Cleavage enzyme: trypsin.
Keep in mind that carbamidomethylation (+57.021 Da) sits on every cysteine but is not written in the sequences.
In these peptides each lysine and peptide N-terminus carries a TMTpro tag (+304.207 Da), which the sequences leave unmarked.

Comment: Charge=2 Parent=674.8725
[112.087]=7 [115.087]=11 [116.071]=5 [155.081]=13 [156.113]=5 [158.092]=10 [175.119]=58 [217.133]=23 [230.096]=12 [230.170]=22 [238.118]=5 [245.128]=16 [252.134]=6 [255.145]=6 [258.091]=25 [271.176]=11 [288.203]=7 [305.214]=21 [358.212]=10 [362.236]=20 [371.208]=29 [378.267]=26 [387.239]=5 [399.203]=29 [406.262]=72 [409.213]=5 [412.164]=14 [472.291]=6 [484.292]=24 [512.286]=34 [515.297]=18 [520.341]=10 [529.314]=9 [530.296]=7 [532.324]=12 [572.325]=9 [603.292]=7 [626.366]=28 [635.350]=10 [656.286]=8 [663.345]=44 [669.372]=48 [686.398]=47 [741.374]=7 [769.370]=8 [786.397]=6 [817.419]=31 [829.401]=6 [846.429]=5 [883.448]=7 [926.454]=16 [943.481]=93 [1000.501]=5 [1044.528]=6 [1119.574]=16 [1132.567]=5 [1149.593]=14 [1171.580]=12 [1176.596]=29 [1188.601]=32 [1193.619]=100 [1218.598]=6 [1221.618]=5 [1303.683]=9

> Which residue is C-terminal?
Arginine, R.

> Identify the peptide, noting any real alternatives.
TPCPGPFLR
Estimated confidence: near certain, 99%

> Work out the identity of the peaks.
{"112.09": "imm. R-NH3", "155.08": "PG internal", "158.09": "y(1)-NH3+", "175.12": "y(1)+", "217.13": "PF-CO internal", "230.10": "PC-CO internal", "245.13": "PF internal", "252.13": "PGP internal", "258.09": "PC internal", "271.18": "y(2)-NH3+", "288.20": "y(2)+", "305.21": "intact tag", "358.21": "PFL internal", "378.27": "a(1)+", "399.20": "PGPF internal", "406.26": "b(1)+", "412.16": "PCPG internal", "512.29": "PGPFL internal", "515.30": "y(4)-NH3+", "532.32": "y(4)+", "635.35": "a(3)+", "656.29": "PCPGPF internal", "663.35": "b(3)+", "669.37": "y(6)-NH3+", "686.40": "y(6)+", "817.42": "b(5)+", "829.40": "y(7)-NH3+", "846.43": "y(7)+", "926.45": "y(8)-NH3+", "943.48": "y(8)+"}

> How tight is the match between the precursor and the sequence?
By calculation the m/z is 674.8720, which means an error of +0.8 ppm.

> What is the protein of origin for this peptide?
Acetyl-coenzyme A synthetase, cytoplasmic (ACSS2, Q9NR19), residues 73 to 81.

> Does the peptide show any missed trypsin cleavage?
None.